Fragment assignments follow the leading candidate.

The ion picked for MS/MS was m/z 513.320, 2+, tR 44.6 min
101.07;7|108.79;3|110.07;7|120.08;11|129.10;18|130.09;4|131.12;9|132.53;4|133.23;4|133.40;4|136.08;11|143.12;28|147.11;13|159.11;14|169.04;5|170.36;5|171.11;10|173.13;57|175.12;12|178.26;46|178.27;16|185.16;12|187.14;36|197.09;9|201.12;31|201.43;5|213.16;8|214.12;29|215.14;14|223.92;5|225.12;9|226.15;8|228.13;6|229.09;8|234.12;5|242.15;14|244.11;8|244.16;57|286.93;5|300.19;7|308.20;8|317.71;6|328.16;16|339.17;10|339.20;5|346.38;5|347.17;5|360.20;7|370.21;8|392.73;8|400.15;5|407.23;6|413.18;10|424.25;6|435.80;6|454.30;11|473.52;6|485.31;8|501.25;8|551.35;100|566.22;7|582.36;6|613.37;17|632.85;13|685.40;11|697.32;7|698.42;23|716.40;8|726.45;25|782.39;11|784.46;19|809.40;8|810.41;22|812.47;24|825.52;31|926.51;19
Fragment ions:
147.11,y1
244.16,y2
485.31,y5
613.37,y6
726.45,y7
825.52,y8
201.12,b2
300.19,b3
129.10,y1-18
130.09,y1-17
226.15,y2-18
173.13,a2
242.15,internal-AAV
339.20,internal-AAVP
370.21,internal-QAAV
101.07,imm. Q
ID: SIVLQAAVPK
Posterior probability: 0.99
Elemental formula: C47H84N12O13
Monoisotopic mass: 1024.6281 Da
Explained intensity: 29%
Bonds covered: 6 of 9
Observed mass: 1024.625 Da
Stretches of unproven order: S1-I2, A6-V8
Likely co-fragmented peptide: VNNFPPLPK (2+, m/z 513.29): b2 214.12, b3 328.16, y4 454.30, y5 551.35, y6 698.42, y7 812.47, y8 926.51

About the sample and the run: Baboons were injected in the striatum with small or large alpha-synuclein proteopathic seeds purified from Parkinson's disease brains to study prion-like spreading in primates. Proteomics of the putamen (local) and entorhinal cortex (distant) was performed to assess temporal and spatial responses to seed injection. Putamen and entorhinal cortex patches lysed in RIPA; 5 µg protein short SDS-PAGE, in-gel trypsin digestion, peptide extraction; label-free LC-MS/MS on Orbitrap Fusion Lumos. Sample details: organism: Papio (baboon). Peptides were produced with trypsin as the protease. Instrument: Orbitrap Fusion Lumos (fragmentation by HCD).